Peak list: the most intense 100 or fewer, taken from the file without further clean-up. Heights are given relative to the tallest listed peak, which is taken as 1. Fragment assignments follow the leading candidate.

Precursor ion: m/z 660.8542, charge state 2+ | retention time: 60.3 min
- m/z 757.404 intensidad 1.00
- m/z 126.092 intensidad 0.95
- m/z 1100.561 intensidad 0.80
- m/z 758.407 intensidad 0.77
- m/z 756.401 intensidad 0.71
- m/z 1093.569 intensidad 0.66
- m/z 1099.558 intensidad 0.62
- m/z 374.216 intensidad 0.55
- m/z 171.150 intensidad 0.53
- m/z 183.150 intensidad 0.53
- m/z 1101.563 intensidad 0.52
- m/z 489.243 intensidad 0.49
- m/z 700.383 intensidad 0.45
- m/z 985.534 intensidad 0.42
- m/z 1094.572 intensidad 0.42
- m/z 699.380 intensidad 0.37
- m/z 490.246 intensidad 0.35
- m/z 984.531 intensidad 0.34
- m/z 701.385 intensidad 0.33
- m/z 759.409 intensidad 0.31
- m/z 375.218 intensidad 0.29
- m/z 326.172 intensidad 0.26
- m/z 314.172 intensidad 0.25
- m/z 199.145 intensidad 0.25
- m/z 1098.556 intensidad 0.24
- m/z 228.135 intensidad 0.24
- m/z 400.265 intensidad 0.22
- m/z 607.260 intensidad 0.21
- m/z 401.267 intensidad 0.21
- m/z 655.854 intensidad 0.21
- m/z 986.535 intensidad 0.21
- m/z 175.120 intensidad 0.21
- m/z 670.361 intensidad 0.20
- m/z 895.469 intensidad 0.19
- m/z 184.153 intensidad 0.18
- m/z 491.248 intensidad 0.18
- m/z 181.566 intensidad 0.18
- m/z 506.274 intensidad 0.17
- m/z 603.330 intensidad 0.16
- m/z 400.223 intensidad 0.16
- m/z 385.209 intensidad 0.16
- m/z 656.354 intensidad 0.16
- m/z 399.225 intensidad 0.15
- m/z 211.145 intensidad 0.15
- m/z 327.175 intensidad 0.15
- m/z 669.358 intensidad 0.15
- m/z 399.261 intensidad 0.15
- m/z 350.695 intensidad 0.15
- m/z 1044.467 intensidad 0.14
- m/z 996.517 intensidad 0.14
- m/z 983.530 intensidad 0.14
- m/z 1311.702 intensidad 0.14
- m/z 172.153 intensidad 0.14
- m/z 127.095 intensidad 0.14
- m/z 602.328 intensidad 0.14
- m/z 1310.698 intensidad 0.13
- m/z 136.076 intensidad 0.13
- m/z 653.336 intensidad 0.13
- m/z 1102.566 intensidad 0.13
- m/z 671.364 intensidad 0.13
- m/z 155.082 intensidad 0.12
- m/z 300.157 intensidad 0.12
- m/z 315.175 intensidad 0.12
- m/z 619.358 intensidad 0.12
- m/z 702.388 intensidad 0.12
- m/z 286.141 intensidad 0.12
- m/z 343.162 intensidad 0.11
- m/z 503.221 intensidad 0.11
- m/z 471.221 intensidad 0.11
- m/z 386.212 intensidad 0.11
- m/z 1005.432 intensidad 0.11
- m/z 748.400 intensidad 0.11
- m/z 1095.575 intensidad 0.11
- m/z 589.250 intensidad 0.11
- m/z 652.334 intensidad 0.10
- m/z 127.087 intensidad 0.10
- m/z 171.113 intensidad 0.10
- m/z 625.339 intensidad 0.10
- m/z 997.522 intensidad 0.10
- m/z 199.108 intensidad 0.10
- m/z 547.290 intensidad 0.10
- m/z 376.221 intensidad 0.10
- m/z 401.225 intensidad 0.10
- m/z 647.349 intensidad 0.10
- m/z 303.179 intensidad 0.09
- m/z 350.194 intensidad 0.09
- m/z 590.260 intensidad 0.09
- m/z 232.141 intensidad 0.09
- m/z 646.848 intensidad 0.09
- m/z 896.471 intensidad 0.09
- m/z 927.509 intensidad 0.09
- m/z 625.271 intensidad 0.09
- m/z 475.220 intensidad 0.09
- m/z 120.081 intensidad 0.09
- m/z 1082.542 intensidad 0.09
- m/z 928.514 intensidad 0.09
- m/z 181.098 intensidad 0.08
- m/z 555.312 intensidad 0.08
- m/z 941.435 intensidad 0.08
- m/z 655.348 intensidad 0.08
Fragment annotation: 175.120 = y1 +R, 506.274 = y4 +PYA, 619.358 = y5 +I, 748.400 = y6 +E, 895.469 = y7 +F, 996.517 = y8 +T, 1093.569 = y9 +P, 547.290 = y9++, 228.135 = b2 +GK(ac), 489.243 = y4-NH3, 602.328 = y5-NH3, 343.162 = b6-NH3++, 652.334 = parent-NH3++, 120.081 = F immonium, 126.092 = K(ac)-NH3 immonium, 136.076 = Y immonium, 127.095 = K(ac)-NH3 immonium M+1, 896.471 = y7 M+1, 997.522 = y8 M+1, 1094.572 = y9 M+1, 1095.575 = y9 M+2
Proposed peptides: {"GK(ac)PTFEIPYAR": "confident, 99%"}
Modified residues: acetylation on K2
Intensity explained: 22%
Bond coverage: 7 of 10
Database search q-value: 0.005
Organism: Saccharomyces cerevisiae
Cleavage: one end was not made by the enzyme
Order taken from the database: G1-K2, P8-A10

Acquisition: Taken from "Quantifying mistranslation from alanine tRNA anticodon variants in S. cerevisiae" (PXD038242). Derived from Saccharomyces cerevisiae. The study measures how much alanine is wrongly incorporated into yeast proteins when cells express one of 57 alanine tRNAs with altered anticodons. Each strain carries a single-copy plasmid with one tRNA variant under doxycycline induction, and the proteome is analysed by LC-MS/MS to detect substitutions of the codon-specified amino acid by alanine. Protein digestion was performed with trypsin. The fragmentation method was HCD, and the measurements were made on Orbitrap Eclipse.